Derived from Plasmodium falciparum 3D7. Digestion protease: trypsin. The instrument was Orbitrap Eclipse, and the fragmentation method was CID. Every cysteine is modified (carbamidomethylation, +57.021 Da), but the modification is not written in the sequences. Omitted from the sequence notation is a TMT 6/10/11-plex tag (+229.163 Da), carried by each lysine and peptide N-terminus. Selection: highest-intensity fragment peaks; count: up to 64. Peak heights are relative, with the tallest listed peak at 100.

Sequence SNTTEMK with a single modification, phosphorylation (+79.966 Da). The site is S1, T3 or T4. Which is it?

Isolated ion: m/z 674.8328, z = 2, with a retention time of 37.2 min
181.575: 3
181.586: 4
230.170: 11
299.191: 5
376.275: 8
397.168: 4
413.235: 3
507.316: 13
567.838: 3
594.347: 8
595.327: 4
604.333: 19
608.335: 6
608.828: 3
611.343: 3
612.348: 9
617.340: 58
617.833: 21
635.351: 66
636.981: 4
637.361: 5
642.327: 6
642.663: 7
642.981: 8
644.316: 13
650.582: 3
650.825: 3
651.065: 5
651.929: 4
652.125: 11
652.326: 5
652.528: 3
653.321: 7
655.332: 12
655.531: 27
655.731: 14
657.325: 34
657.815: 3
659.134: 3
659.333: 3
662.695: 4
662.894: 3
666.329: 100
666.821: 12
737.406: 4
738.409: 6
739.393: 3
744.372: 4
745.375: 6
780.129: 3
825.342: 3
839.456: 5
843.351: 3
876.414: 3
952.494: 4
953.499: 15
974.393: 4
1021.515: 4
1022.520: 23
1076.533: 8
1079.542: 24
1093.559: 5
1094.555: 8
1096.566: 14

Result: site S1, S(ph)NTTEMK. Judged by b1 at 397.168 and y6 at 952.494, the fit is to S1 and not to T3. For b1 at 397.168, y4 at 737.406 and y6 at 952.494, S1 gives a match and placement on T4 gives none.

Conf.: confident
Annotated peaks:
230.170 tag ion
376.275 y1
397.168 b1
413.235 b2-H3PO4
507.316 y2
737.406 y4
744.372 b5-H3PO4
952.494 y6